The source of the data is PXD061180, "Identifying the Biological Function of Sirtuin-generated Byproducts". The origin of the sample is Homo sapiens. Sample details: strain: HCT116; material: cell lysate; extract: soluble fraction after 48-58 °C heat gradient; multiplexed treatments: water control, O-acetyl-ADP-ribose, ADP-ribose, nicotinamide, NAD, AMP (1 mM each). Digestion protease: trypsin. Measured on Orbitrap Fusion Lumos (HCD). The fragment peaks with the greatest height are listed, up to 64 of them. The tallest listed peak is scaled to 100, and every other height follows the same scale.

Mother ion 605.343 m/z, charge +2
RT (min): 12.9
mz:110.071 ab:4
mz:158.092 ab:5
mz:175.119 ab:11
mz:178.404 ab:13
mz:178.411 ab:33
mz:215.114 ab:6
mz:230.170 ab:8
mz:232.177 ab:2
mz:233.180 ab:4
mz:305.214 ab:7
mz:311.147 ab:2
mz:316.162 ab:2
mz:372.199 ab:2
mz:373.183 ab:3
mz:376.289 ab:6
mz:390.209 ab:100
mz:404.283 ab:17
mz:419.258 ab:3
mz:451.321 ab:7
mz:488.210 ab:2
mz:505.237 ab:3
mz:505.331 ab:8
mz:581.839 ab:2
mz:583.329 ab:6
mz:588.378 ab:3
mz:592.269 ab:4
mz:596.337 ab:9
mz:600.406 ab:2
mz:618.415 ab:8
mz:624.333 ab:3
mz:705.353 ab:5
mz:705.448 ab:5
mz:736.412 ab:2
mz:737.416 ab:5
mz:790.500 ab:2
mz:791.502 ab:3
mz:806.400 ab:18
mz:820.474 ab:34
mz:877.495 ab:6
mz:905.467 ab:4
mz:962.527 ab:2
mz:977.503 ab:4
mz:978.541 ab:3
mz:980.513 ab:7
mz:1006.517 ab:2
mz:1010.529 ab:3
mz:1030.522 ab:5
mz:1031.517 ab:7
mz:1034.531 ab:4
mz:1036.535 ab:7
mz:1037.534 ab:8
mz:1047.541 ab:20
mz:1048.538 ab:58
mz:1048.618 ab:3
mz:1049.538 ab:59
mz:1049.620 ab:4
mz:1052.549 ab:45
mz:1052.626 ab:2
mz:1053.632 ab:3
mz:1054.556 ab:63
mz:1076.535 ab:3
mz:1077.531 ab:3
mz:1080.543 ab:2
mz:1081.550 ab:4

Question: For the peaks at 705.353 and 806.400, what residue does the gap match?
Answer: Gap 101.047: threonine (T), residue mass 101.048.

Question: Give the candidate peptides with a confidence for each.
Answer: (+304.21)-VTLSDGTGR (99%)

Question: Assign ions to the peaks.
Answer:
m/z 158.092: y1-NH3
m/z 175.119: y1
m/z 215.114: y2-NH3
m/z 305.214: whole tag
m/z 316.162: y3-NH3
m/z 372.199: y4-H2O
m/z 373.183: y4-NH3
m/z 376.289: a1
m/z 390.209: y4
m/z 404.283: b1
m/z 488.210: y5-NH3
m/z 505.237: y5
m/z 505.331: b2
m/z 592.269: y6
m/z 596.337: parent-H2O++
m/z 600.406: b3-H2O
m/z 618.415: b3
m/z 705.353: y7
m/z 705.448: b4
m/z 806.400: y8
m/z 820.474: b5
m/z 877.495: b6
m/z 978.541: b7

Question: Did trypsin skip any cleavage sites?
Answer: None.

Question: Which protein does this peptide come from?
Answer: NudC domain-containing protein 1 (NUDCD1, Q96RS6), residues 127 to 135.

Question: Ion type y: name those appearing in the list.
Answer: y1, y4, y5, y6, y7 and y8.

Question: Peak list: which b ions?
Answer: b1, b2, b3, b4, b5, b6 and b7.